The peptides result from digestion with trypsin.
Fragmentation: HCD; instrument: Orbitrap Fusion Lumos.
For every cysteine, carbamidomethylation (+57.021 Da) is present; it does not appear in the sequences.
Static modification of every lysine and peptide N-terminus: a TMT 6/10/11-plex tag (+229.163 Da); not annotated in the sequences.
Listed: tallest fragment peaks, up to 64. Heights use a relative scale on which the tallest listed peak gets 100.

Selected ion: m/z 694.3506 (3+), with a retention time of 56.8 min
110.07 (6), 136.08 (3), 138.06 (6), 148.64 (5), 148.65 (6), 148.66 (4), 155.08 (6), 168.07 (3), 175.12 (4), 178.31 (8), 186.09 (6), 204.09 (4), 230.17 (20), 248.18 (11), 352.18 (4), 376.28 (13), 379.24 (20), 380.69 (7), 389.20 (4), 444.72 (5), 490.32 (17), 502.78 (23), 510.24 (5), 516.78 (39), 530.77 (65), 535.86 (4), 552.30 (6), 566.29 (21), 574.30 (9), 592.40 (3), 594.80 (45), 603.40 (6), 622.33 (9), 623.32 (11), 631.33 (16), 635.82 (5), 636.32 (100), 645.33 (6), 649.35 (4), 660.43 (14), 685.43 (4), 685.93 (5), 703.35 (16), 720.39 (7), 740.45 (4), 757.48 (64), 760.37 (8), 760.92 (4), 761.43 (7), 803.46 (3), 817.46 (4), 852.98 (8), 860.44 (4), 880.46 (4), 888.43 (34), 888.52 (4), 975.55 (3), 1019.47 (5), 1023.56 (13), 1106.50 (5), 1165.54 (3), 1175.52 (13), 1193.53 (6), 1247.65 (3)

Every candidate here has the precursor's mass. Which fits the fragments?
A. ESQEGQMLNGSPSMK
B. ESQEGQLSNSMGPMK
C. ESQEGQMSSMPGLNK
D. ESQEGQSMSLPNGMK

ESQEGQMSSMPGLNK, candidate C. The number of matched b and y ions is 6 for A, 5 for B, 15 for C and 9 for D.

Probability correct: 99%
Fragment ions: 230.17 intact tag, 376.28 y1+, 379.24 y5++, 490.32 y2+, 574.30 b3+, 603.40 y3+, 660.43 y4+, 703.35 b4+, 740.45 y5-NH3+, 757.48 y5+, 760.37 b5+, 860.44 a6+, 888.43 b6+, 888.52 y6+, 975.55 y7+, 1019.47 b7+, 1106.50 b8+, 1165.54 a9+, 1175.52 b9-H2O+, 1193.53 b9+